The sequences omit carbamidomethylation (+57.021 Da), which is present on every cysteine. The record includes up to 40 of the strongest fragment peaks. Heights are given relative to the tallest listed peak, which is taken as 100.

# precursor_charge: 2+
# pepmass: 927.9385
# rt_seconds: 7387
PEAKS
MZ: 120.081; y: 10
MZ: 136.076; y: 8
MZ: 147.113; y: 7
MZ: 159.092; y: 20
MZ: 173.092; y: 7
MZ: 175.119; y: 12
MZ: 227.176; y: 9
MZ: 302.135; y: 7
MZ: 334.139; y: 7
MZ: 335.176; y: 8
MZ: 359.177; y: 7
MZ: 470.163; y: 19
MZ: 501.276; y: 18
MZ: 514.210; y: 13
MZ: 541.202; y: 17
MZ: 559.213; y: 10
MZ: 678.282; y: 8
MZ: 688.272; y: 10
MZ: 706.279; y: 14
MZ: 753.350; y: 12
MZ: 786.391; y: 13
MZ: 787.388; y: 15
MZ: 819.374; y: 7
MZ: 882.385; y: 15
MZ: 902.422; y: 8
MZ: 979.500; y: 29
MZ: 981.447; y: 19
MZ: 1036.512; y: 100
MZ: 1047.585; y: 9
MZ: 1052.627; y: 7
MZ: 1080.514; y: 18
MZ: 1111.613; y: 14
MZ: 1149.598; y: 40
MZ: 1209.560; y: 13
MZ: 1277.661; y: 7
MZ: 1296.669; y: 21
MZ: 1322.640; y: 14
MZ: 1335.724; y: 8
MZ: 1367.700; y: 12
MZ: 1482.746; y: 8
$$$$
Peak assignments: 120.08 imm F, 147.11 y1, 159.09 imm W, 334.14 int. DAF, 335.18 y3, 470.16 b4-H2O, 541.20 b5-H2O, 559.21 b5, 688.27 b6-H2O, 706.28 b6, 819.37 b7, 979.50 y9, 1036.51 y10, 1149.60 y11, 1296.67 y12, 1367.70 y13, 1482.75 y14
Plausible peptides:
1. EGWDAFIGPEGTFIGMK (99%)
Precursor mass error: -1.8 ppm
Share of listed intensity explained: 56%
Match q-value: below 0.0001
Residues the ladder does not order: E1-W3, P9-I14, G15-M16

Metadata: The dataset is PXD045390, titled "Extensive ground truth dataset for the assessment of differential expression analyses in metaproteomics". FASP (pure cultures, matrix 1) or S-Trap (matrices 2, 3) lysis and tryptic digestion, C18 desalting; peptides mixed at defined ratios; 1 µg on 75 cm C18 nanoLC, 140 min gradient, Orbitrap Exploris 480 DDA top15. The proteins had been digested by trypsin. Acquired on Orbitrap Exploris 480 with HCD.